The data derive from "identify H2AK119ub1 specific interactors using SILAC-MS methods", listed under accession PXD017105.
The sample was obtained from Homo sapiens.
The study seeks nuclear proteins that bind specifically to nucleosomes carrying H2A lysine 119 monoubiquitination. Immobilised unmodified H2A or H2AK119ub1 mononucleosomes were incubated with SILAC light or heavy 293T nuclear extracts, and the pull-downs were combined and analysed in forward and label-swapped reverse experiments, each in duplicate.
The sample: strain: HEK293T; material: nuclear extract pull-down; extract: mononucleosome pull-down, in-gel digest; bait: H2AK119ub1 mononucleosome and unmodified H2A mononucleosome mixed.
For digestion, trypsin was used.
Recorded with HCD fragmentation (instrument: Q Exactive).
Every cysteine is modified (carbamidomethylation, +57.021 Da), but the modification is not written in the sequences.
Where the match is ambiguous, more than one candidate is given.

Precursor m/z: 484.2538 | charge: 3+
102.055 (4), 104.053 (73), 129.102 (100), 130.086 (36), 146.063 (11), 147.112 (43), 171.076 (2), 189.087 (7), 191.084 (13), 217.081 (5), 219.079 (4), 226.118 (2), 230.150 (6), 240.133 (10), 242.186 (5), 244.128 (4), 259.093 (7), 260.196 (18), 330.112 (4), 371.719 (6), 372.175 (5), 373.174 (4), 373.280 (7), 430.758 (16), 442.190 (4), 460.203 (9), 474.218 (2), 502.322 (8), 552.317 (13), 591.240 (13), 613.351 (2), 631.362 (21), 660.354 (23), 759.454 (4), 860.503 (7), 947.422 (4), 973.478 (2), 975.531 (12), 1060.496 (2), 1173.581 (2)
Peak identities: 147.112: y1 +K, 260.196: y2 +L, 373.280: y3 +I, 502.322: y4 +E, 631.362: y5 +E, 759.454: y6 +K, 860.503: y7 +T, 430.758: y7 2+, 975.531: y8 +D, 552.317: y9 2+ +K, 660.354: y11 2+ +SE, 219.079: b2 +MS, 591.240: b5 +EKD, 129.102: y1-H2O, 130.086: y1-NH3, 242.186: y2-H2O, 613.351: y5-H2O, 371.719: y6-NH3 2+, 330.112: b3-H2O, 191.084: a2, 189.087: internal SE-CO, 217.081: internal SE, 230.150: internal TK, 244.128: internal KD, 259.093: internal EE, 372.175: internal EEI, 460.203: internal SEKD, 474.218: internal EKDT, 102.055: E immonium, 104.053: M immonium
Interpretation: MSEKDTKEEILK [0.99]
Chemical formula: C61H107N15O23S
Mass error: +0.7 ppm
Intensity explained: 91%
Bond coverage: 11 of 11
Observed mass: 1449.740 Da